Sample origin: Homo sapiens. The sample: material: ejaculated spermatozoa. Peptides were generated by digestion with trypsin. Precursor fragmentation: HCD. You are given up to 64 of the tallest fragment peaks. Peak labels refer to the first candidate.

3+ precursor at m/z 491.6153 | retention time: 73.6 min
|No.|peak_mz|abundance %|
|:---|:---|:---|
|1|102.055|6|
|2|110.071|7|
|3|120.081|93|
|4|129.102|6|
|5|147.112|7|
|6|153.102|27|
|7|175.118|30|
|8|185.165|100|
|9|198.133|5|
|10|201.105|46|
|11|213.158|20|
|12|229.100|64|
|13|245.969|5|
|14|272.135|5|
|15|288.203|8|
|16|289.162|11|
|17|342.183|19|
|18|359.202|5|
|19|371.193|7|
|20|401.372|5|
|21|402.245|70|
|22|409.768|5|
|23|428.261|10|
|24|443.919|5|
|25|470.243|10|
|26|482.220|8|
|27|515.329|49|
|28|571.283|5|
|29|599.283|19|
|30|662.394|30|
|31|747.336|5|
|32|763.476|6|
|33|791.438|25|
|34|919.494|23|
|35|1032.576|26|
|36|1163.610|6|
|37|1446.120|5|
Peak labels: 175.118 is y1 +R; 289.162 is y2 +N; 402.245 is y3 +I; 515.329 is y4 +I; 662.394 is y5 +F; 791.438 is y6 +E; 919.494 is y7 +Q; 1032.576 is y8 +L; 1163.610 is y9 +M; 213.158 is b2 +VI; 272.135 is y2-NH3; 185.165 is a2; 201.105 is int. PM-CO; 229.100 is int. PM; 342.183 is int. IPM; 371.193 is int. LQE; 470.243 is int. PMLQ; 599.283 is int. PMLQE; 102.055 is immonium E; 120.081 is immonium F
Proposed sequence: VIPMLQEFIINR (prob. 99%)
Modified residues: none
Molecular formula: C68H113N17O17S
Precursor mass error: +1.3 ppm
Share of listed intensity explained: 84%
Bonds covered: 10 of 11
Protein match: Dynein axonemal heavy chain 7 (DNAH7, Q8WXX0)
Position in protein: 3393-3404
Protein's organism: Homo sapiens
Stretches of unproven order: V1-I2